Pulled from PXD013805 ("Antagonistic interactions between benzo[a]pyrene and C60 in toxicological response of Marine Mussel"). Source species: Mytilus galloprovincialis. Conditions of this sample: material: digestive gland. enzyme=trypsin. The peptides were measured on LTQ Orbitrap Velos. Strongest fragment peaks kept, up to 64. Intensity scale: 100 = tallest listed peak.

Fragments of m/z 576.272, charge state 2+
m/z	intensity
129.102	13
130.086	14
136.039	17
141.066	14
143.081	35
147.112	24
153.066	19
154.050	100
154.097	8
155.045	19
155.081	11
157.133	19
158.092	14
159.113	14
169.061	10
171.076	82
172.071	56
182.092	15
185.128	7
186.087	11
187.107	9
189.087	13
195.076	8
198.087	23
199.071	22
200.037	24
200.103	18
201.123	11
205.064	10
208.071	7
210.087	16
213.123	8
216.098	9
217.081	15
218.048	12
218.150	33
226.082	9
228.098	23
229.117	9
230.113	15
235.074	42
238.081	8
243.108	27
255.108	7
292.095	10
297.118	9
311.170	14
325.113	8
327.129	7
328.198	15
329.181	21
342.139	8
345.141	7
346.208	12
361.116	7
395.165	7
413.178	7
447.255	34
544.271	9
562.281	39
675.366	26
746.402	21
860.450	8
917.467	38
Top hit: SM(+15.99)GNAIDTQAK, 0.99
Elemental formula: C45H78N14O19S
Explained intensity: 45%
Bond coverage: 9 of 10
Precursor neutral mass: 1150.529 Da
Order not fixed by the main ion series: S1-M2
Ion assignments: 147.112 (y_1), 218.150 (y_2), 346.208 (y_3), 447.255 (y_4), 562.281 (y_5), 675.366 (y_6), 746.402 (y_7), 860.450 (y_8), 917.467 (y_9), 235.074 (b_2), 292.095 (b_3), 129.102 (y_1-H2O), 130.086 (y_1-NH3), 201.123 (y_2-NH3), 328.198 (y_3-H2O), 329.181 (y_3-NH3), 544.271 (y_5-H2O), 171.076 (b_2-CH4SO), 228.098 (b_3-CH4SO), 342.139 (b_4-CH4SO), 413.178 (b_5-CH4SO), 243.108 (internal GNA), 327.129 (internal DTQ-H2O), 345.141 (internal DTQ)